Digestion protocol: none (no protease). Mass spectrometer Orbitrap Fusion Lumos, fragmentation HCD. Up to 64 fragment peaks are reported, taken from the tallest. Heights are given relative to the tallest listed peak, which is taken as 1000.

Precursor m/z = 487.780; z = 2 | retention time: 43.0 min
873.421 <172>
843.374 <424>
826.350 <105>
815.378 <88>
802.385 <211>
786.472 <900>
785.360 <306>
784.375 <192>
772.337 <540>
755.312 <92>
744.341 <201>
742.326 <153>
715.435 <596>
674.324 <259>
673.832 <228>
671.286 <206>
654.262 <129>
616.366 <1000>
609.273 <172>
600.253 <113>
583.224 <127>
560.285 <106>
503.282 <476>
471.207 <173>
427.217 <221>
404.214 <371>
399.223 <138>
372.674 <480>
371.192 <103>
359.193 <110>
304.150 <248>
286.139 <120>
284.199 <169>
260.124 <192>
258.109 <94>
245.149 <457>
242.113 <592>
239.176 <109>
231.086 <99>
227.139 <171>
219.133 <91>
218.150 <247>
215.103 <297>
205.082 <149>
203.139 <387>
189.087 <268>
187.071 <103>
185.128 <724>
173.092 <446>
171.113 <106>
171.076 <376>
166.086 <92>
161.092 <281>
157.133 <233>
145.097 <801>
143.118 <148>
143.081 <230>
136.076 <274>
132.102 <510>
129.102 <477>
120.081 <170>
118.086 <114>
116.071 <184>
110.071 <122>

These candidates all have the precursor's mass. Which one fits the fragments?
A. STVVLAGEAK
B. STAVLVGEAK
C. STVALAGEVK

Answer: B

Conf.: confident
Fragment matches:
y1-H2O	129.102
a2	161.092
b2-H2O	171.076
b2	189.087
y2	218.150
b3-H2O	242.113
internal GEA	258.109
b3	260.124
internal AVL	284.199
internal VGE	286.139
b4	359.193
internal LVGE	399.223
y4	404.214
y5	503.282
y6	616.366
y7	715.435
y8	786.472
Another precursor seems to contribute: TAQNHGYAL (2+, m/z 487.74): y1 132.102, b2 173.092, y2 203.139, y5 560.285, b6 609.273, y6 674.324, b7 772.337, y7 802.385, b8 843.374, y8 873.421